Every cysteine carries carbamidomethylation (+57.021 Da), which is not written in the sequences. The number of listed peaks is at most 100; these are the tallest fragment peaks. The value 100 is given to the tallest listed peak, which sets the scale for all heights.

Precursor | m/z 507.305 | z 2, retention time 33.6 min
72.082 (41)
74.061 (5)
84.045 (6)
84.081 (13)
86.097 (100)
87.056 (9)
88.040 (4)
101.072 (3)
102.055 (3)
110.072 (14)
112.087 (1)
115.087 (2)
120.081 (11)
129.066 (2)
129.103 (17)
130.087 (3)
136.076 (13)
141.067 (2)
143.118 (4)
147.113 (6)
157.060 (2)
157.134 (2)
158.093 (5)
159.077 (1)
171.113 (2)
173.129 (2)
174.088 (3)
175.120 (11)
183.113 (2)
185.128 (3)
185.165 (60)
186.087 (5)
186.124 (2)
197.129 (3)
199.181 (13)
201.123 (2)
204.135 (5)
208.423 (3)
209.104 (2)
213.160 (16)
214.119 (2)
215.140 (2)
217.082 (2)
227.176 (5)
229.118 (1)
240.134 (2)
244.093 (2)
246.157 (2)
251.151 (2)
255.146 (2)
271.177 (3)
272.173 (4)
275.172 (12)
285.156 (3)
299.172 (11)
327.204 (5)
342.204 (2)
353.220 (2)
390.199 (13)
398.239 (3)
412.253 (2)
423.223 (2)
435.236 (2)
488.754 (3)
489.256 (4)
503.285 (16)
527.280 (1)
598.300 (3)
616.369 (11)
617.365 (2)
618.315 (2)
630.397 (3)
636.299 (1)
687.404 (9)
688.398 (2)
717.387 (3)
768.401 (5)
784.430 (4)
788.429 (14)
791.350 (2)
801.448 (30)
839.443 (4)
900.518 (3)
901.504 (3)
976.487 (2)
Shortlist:
#1 LVNALIDAGK	0.99
PTMs: none | Formula: C45H80N12O14 | Share of listed intensity explained: 73% | Bonds covered: 9 of 9 | Stretches of unproven order: none
Labelled peaks: {"imm. V": 72.082, "imm. K-NH3": 84.081, "imm. L/I": 86.097, "imm. N": 87.056, "imm. D": 88.040, "internal-AG-CO": 101.072, "internal-AG": 129.066, "y1-H2O": 129.103, "y1-NH3": 130.087, "y1": 147.113, "internal-AL-CO": 157.134, "internal-NA-CO": 158.093, "internal-AL": 185.128, "a2": 185.165, "internal-NA": 186.087, "y2-H2O": 186.124, "internal-LI-CO": 199.181, "internal-ID-CO": 201.123, "y2": 204.135, "b2": 213.160, "internal-VN": 214.119, "internal-LI": 227.176, "internal-ID": 229.118, "internal-DAG": 244.093, "y3": 275.172, "internal-VNA": 285.156, "internal-NAL": 299.172, "b3": 327.204, "internal-LID": 342.204, "y4": 390.199, "b4": 398.239, "internal-NALI": 412.253, "y5": 503.285, "y6": 616.369, "y7": 687.404, "y8-NH3": 784.430, "y8": 801.448, "y9": 900.518}

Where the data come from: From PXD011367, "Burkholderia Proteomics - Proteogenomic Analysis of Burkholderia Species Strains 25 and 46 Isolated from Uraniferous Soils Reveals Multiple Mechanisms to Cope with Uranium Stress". The sample is from Burkholderia sp. H5.7(2011). Conditions of this sample: strain: SRS-46; genome: SAMN08567954; material: cells; treatment: uranyl nitrate; dose: 1000 µM uranium; time: 1 day; medium: 4 M medium with 0.04% yeast extract. The peptides result from digestion with trypsin. The peptides were measured on Q Exactive.